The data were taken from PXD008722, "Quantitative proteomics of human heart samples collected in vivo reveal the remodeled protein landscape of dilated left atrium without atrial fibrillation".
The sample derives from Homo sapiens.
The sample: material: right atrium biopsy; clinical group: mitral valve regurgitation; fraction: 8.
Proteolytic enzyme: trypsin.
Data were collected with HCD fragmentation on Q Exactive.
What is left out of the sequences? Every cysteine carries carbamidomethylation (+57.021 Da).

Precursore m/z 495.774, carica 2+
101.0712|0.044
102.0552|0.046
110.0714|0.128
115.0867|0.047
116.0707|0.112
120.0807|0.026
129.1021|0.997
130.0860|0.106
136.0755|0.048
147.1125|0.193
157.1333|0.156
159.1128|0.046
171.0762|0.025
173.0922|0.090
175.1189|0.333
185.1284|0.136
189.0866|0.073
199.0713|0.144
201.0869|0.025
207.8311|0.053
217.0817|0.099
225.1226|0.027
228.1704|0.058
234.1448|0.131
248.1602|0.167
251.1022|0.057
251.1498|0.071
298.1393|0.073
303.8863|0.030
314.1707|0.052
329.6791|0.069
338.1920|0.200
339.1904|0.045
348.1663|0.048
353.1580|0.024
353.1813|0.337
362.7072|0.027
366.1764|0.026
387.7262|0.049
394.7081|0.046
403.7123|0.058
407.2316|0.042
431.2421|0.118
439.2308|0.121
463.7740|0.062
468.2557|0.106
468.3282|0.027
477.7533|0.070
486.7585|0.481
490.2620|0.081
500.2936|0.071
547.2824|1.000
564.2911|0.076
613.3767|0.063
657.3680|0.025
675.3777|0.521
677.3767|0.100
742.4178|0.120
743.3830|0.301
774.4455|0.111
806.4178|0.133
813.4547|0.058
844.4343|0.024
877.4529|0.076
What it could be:
- LAEIM[Oxidation]NRK	0.99
Mods: oxidation on M5 | Share of listed intensity explained: 33% | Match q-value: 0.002
Peak assignments: {"immonium E": 102.0552, "y1-H2O": 129.1021, "y1-NH3": 130.0860, "y1": 147.1125, "a2": 157.1333, "b2": 185.1284, "b3": 314.1707, "y5++": 339.1904, "y6-H2O++": 394.7081, "y6++": 403.7123, "y7-CH4SO++": 407.2316, "y7++": 439.2308, "p-CH4SO++": 463.7740, "y4-CH4SO": 500.2936, "y4": 564.2911, "y5-CH4SO": 613.3767, "y5": 677.3767, "y6-CH4SO": 742.4178, "y6": 806.4178, "y7-CH4SO": 813.4547, "b7": 844.4343, "y7": 877.4529}